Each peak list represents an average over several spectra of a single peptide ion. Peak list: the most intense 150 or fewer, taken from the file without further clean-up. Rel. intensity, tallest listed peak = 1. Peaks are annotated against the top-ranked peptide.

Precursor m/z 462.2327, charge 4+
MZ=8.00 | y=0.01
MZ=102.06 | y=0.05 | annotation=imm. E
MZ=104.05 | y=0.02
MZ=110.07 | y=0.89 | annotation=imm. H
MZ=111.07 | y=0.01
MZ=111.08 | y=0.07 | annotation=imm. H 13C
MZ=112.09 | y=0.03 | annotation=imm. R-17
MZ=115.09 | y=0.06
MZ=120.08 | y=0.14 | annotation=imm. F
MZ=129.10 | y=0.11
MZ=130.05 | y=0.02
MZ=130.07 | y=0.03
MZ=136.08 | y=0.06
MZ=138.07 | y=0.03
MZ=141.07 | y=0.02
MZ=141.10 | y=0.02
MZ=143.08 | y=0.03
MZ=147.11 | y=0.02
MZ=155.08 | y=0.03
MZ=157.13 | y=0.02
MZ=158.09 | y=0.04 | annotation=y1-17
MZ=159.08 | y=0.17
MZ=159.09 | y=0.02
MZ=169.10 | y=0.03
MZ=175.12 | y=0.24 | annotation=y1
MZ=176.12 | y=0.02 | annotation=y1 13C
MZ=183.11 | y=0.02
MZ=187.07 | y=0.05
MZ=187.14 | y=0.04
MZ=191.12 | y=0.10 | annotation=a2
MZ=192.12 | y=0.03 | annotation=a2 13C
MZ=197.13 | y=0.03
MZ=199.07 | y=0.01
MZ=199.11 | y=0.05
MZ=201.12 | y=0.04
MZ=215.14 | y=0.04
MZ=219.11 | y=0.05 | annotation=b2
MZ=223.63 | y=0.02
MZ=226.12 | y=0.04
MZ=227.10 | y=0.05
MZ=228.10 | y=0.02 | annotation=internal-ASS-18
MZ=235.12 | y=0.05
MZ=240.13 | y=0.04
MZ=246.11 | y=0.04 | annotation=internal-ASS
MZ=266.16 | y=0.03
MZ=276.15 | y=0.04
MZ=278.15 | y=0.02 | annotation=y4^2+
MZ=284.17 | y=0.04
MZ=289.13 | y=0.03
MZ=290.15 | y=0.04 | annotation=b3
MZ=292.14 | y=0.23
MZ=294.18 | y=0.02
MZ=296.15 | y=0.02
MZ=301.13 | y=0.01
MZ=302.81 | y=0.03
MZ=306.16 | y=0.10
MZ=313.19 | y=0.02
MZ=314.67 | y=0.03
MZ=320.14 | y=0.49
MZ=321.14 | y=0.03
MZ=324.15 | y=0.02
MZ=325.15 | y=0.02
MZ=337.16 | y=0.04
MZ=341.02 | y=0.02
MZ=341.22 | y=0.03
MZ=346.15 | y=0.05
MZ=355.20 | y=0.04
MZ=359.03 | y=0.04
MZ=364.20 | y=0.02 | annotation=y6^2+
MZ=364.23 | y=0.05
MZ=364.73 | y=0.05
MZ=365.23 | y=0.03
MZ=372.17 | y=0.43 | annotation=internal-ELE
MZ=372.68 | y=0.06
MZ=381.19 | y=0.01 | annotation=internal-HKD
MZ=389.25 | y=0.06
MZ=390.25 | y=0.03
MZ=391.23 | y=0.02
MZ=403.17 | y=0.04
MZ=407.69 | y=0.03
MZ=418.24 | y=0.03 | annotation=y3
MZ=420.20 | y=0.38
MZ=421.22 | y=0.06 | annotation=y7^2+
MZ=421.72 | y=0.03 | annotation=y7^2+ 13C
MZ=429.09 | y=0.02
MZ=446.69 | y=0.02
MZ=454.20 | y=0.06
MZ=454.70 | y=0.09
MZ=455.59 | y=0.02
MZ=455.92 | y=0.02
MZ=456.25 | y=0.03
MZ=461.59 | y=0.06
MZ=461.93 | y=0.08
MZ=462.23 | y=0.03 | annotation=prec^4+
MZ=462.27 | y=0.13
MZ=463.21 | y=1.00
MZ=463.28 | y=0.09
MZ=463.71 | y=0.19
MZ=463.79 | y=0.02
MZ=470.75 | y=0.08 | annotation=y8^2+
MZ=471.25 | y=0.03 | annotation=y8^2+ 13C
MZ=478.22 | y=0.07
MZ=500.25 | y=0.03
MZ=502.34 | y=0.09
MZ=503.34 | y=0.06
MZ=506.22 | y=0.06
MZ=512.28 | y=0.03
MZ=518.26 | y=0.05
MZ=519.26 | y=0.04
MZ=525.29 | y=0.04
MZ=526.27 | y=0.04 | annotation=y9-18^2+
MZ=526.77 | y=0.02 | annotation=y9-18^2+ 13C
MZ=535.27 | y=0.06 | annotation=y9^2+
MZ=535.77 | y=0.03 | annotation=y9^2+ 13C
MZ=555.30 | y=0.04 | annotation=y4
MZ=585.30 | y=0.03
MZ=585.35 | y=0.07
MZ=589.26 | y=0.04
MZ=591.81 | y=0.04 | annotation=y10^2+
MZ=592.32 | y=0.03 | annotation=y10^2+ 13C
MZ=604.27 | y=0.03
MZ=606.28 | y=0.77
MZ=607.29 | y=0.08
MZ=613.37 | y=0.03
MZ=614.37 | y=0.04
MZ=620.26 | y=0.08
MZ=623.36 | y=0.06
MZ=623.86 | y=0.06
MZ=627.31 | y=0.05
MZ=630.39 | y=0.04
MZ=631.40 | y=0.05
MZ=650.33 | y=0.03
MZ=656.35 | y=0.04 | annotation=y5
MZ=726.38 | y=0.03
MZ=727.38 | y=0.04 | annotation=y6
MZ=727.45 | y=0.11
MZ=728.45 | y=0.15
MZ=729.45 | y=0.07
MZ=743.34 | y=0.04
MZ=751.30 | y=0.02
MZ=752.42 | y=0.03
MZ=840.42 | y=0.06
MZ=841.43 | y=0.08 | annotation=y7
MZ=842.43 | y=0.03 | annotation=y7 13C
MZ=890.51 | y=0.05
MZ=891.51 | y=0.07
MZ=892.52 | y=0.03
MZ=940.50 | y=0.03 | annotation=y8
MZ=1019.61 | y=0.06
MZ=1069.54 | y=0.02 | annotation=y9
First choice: AFAASSELEVNATHKDR - 99%
PTMs: none
Bond coverage: 11 of 16
Order not fixed by the main ion series: A1-F2, A4-E7, K15-D16

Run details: The material is from Escherichia coli. The experiment used HCD for fragmentation.